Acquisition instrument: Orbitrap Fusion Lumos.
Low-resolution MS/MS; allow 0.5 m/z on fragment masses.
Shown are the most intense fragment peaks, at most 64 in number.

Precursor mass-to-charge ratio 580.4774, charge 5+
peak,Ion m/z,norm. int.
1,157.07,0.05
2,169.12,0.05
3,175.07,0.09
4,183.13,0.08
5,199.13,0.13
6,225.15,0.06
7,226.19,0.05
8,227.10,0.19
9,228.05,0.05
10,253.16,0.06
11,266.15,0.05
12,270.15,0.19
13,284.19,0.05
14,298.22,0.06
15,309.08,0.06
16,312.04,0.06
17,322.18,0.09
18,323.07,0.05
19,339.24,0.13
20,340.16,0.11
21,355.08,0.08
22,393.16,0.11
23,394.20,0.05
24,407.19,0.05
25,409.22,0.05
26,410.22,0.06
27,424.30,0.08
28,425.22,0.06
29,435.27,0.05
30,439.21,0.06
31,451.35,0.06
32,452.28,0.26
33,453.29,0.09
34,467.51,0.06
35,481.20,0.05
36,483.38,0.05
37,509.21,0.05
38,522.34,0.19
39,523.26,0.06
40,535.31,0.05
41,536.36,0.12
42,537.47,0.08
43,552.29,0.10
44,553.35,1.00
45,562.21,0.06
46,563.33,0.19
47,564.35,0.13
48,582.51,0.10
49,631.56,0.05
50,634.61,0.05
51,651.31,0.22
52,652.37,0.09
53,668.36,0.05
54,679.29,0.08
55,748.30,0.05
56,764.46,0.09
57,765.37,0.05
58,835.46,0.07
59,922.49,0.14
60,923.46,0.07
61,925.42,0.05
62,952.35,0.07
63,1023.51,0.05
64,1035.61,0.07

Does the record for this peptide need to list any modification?
Yes, it bears phosphorylation on S3.

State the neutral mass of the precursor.
First m/z − 1.00728, then × 5: 2897.351 Da.

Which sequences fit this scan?
#1 RLS[Phospho]LESEGANEGATAAPELSALEEAFR: 90%
#2 RLSLES[Phospho]EGANEGATAAPELSALEEAFR: 5%
These differ only in where the modification sits.

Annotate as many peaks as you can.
{"157.07": "y1-18", "175.07": "y1", "253.16": "b2-17", "270.15": "b2", "322.18": "y2", "339.24": "b3-98", "393.16": "y3", "409.22": "a3", "452.28": "b4-98", "453.29": "b4-98 13C", "522.34": "y4", "523.26": "y4 13C", "651.31": "y5", "652.37": "y5 13C", "668.36": "b6-98", "679.29": "b5", "764.46": "y6", "765.37": "y6 13C", "835.46": "y7", "922.49": "y8", "925.42": "b9-98", "952.35": "b8", "1035.61": "y9"}

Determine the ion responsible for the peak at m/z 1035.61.
The peak at m/z 1035.61 belongs to y9, i.e. the last 9 residues (LSALEEAFR), charge 1+.

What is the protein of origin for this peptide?
Tubulin polymerization-promoting protein (Tppp, Q7TQD2), residues 29 to 55.